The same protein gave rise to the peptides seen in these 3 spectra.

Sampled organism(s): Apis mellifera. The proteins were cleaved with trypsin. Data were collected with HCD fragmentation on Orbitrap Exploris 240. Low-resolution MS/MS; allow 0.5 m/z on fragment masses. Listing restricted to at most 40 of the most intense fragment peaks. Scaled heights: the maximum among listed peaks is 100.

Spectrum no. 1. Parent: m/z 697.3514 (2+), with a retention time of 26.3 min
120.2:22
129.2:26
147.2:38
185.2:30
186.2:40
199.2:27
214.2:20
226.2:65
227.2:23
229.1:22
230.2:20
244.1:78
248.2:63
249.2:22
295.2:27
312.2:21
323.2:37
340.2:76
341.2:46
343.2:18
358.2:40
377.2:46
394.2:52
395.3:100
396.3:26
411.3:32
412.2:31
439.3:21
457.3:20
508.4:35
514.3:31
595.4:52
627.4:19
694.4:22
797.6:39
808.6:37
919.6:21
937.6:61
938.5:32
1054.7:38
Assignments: imm F 120.2, y1-H2O 129.2, y1 147.2, b2-H2O 226.2, b2 244.1, y2 248.2, b3-H2O 340.2, b3 358.2, y3 395.3, y3 13C 396.3, b4-H2O 439.3, b4 457.3, y4 508.4, y5 595.4, y6 694.4, y7 808.6, y8-H2O 919.6, y8 937.6, y8 13C 938.5
First choice: ENNVENVSLFTK, 99%

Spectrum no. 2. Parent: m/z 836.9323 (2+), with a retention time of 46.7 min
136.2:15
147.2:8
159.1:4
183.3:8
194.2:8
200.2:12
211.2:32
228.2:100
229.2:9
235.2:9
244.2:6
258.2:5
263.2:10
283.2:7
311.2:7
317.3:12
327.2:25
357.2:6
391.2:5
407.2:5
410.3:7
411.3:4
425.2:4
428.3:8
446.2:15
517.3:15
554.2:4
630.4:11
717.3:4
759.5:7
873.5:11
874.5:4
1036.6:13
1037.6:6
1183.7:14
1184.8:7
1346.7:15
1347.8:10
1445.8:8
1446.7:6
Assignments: imm Y 136.2, y1 147.2, a2 200.2, b2-NH3 211.2, b2 228.2, y3 317.3, b3 327.2, y4-H2O or y8-H2O++ 428.3, y4 446.2, y5 517.3, y6 630.4, y7 759.5, y8 873.5, y8 13C 874.5, y9 1036.6, y9 13C 1037.6, y10 1183.7, y10 13C 1184.8, y11 1346.7, y11 13C 1347.8, y12 1445.8, y12 13C 1446.7
First choice: VQVYFYNELAEGLK, 99%

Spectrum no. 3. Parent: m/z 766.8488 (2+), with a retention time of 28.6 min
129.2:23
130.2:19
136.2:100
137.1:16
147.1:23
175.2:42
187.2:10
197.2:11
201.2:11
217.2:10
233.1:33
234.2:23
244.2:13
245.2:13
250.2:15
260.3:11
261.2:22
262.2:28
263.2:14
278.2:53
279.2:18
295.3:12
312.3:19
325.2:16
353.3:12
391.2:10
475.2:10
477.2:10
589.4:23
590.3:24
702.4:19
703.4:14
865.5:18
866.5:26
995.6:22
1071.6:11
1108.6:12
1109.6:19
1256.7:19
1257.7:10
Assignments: y1 175.2, a2 250.2, b2-H2O 260.3, b2-NH3 261.2, b2 278.2, y2-NH3 295.3, y2 312.3, y3 475.2, y4 589.4, y5 702.4, y6 865.5, y8 1108.6
First choice: YNFNEYINYHR, 99%

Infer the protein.
Neprilysin-1 (100577845, A0A7M7GU97).

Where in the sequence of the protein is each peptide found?
ENNVENVSLFTK (341-352), VQVYFYNELAEGLK (573-586), YNFNEYINYHR (840-850).

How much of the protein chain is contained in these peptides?
The coverage comes to 37 of 989 residues, or 4%.